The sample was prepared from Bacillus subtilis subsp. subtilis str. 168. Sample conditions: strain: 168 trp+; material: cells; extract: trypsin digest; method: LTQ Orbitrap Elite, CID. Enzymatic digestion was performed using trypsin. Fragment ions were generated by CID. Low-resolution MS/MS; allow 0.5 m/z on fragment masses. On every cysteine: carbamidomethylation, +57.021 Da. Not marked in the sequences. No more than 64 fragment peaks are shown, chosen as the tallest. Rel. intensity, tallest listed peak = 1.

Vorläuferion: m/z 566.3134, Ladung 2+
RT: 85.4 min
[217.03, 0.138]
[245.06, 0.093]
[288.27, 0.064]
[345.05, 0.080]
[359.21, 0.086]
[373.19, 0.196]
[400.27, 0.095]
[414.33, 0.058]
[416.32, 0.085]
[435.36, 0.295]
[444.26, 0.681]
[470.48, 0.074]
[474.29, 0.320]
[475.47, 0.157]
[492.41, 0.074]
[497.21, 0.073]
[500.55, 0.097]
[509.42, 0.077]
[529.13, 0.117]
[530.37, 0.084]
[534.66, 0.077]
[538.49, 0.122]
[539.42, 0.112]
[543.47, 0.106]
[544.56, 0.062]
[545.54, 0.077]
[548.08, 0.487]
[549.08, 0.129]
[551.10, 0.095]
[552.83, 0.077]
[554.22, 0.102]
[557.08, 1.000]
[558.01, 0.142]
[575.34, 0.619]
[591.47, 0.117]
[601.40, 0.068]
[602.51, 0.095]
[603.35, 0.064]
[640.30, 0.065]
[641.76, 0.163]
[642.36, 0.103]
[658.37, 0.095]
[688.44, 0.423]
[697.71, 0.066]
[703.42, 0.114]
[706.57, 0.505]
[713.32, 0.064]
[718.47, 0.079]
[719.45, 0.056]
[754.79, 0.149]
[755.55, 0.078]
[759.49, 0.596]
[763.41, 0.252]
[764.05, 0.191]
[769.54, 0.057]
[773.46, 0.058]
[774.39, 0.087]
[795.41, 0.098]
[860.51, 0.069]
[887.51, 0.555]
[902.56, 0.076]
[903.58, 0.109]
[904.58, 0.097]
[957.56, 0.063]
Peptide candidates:
#1 MIQAITDALR | 99%
Molecular formula: C48H86N14O15S
Calculated mass: 1130.6118 Da
Precursor error: +0.4 ppm
Matched intensity: 46%
Backbone bonds with an ion: 8 of 9
Observed mass: 1130.612 Da
Termini: one end was not made by the enzyme
Order not shown by the fragments: M1-I2
Fragment assignments: 557.08 precursor-H2O++, 444.26 b4+, 575.34 y5+, 759.49 y7+, 887.51 y8+, 688.44 y6+, 474.29 y4+, 373.19 b3+, 658.37 b6+, 245.06 b2+, 359.21 y3+, 416.32 a4+, 640.30 b6-H2O+, 288.27 y2+, 957.56 b9+, 773.46 b7+